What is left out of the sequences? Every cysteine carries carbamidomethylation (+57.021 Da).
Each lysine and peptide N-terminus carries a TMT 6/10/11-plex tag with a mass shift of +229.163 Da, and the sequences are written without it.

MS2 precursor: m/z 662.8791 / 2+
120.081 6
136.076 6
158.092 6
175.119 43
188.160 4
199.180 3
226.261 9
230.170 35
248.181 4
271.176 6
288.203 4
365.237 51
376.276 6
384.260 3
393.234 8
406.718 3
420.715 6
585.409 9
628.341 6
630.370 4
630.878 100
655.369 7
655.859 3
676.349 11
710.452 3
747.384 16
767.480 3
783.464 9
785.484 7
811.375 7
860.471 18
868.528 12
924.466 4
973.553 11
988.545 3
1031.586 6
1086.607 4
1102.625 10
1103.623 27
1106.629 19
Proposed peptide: YM(ox)AEALLLR
Confidence: confident, 99%
Modifications: oxidation on M2
Monoisotopic mass: 1323.7423 Da
Cleavages seen: 7 of 8
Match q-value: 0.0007
Protein: Mitochondrial import receptor subunit TOM70 (TOMM70, O94826)
Residues: 327-335
Observed mass: 1323.744 Da
Residues whose order the peaks leave open: A3-E4
Peaks accounted for: 136.076 [imm(Y)], 158.092 [y1-NH3], 175.119 [y1], 230.170 [intact tag], 271.176 [y2-NH3], 288.203 [y2], 365.237 [a1], 384.260 [y3-NH3], 393.234 [b1], 585.409 [y5], 630.878 [p-CH4SO++], 676.349 [b4-CH4SO], 747.384 [b5-CH4SO], 767.480 [y7-H2O], 785.484 [y7], 811.375 [b5], 860.471 [b6-CH4SO], 868.528 [y8-CH4SO], 924.466 [b6], 973.553 [b7-CH4SO]

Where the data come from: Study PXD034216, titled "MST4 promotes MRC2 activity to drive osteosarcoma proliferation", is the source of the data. Sample source (organism): Homo sapiens. The sample: strain: SaOS-2; material: osteosarcoma cells; tmt mix: MST4 overexpression and empty vector control, three replicates each. Proteins were digested with trypsin. Mass spectrometer Orbitrap Fusion, fragmentation HCD.